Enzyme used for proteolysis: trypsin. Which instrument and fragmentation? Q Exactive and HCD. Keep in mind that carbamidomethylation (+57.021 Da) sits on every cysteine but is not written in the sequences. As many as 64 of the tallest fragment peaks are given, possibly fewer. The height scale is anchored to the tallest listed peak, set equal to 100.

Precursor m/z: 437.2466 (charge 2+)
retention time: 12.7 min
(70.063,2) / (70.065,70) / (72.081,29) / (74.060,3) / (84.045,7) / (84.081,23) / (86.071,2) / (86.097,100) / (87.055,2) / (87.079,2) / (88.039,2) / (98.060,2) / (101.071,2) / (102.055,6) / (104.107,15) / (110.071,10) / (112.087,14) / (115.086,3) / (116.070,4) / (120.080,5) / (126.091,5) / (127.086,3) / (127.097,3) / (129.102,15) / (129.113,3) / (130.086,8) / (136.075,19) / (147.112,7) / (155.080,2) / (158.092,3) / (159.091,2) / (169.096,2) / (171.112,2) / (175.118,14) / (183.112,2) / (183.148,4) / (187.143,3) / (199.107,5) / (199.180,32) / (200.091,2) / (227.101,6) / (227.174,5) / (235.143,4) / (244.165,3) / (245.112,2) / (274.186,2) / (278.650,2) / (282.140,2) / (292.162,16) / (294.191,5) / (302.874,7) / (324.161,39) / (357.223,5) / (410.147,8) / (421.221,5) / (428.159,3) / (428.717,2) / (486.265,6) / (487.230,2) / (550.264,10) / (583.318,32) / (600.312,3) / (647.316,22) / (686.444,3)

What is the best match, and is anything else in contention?
  LLPEM(ox)VR 98%

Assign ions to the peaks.
* 70.065 = imm. P
* 72.081 = imm. V
* 84.045 = imm. E-H2O
* 86.097 = imm. L/I
* 102.055 = imm. E
* 112.087 = imm. R-NH3
* 129.113 = imm. R
* 158.092 = y(1)-NH3+
* 175.118 = y(1)+
* 199.107 = int. PE-CO
* 199.180 = a(2)+
* 227.101 = int. PE
* 227.174 = b(2)+
* 274.186 = y(2)+
* 292.162 = y(5)-CH4SO++
* 324.161 = y(5)++
* 357.223 = y(3)-CH4SO+
* 421.221 = y(3)+
* 486.265 = y(4)-CH4SO+
* 550.264 = y(4)+
* 583.318 = y(5)-CH4SO+
* 647.316 = y(5)+

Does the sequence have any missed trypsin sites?
None were missed.

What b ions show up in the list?
b2.

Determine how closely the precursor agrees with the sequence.
The calculated m/z equals 437.2468; accordingly, the error equals -0.4 ppm.